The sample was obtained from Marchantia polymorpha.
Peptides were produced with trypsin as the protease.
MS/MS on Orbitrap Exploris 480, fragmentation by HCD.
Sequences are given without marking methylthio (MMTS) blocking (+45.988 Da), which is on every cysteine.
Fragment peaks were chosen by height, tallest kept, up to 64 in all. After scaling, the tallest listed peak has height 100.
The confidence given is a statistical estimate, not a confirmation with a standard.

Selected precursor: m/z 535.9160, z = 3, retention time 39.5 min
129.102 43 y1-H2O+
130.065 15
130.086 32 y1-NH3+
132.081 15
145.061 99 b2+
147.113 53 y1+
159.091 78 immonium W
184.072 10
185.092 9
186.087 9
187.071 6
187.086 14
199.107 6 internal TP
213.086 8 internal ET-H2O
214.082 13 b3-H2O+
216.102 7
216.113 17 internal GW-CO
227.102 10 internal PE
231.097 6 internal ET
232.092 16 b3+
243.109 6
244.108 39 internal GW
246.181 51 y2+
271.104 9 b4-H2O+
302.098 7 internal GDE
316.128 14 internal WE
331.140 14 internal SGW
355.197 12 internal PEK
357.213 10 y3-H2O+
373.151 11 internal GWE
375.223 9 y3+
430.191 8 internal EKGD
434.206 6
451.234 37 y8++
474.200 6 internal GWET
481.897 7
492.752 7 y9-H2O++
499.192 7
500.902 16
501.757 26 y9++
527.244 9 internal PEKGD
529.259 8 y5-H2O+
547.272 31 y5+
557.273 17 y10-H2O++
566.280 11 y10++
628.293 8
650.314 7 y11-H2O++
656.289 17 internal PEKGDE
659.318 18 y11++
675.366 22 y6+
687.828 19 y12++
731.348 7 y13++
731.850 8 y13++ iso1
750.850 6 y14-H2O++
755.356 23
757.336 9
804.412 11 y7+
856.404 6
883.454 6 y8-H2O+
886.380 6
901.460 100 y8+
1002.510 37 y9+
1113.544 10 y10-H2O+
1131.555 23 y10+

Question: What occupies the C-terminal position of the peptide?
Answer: Lysine, K.

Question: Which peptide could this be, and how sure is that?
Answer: SGSGWETPEKGDEVK (99%)

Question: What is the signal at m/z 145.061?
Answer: m/z 145.061 is due to b2+, that is, the first 2 residues (SG), charge 1+.

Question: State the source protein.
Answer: peptidylprolyl isomerase (AXG93_2490s1560, A0A176W7I9), residues 52 to 66.

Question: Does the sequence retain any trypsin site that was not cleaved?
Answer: 1 in total, after K10.